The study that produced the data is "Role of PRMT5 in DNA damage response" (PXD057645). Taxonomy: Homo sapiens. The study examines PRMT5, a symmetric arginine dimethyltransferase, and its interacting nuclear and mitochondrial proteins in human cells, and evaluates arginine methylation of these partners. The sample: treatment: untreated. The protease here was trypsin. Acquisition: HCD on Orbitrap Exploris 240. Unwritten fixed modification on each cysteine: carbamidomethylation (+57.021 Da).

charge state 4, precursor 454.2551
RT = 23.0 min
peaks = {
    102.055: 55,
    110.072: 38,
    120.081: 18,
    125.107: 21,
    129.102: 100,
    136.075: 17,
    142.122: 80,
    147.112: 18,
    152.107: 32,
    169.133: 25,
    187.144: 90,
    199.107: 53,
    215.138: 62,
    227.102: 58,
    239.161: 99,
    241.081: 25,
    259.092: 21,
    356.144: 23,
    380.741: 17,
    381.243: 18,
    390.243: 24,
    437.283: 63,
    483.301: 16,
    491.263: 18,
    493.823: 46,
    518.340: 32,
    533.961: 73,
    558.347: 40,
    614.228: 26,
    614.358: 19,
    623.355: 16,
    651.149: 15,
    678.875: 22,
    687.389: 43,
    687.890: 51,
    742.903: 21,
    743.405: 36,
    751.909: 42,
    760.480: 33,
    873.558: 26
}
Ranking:
- LTPEEEEILNKKRSK	confident
PTMs: none
Molecular formula: C78H136N22O27
Matched intensity: 73%
Cleavages seen: 10 of 14
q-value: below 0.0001
Protein: Small ribosomal subunit protein eS8 (RPS8, P62241)
Protein positions: 129-143
Species: Homo sapiens
Observed mass: 1812.991 Da
Residues whose order the peaks leave open: L1-T2, N10-K11, R13-S14
Peak assignments: 102.055 immonium E; 129.102 y1-18; 147.112 y1; 187.144 a2; 199.107 internal TP; 215.138 b2; 227.102 internal PE; 241.081 internal EE-18; 259.092 internal EE; 356.144 internal PEE; 380.741 y6^2; 390.243 y3; 437.283 y7^2; 493.823 y8^2; 518.340 y4; 533.961 y13^3; 558.347 y9^2; 614.228 internal PEEEE; 614.358 y10-17^2; 678.875 y11-17^2; 687.389 y11^2; 687.890 y11^2+i; 742.903 y12-18^2; 743.405 y12-17^2; 751.909 y12^2; 760.480 y6; 873.558 y7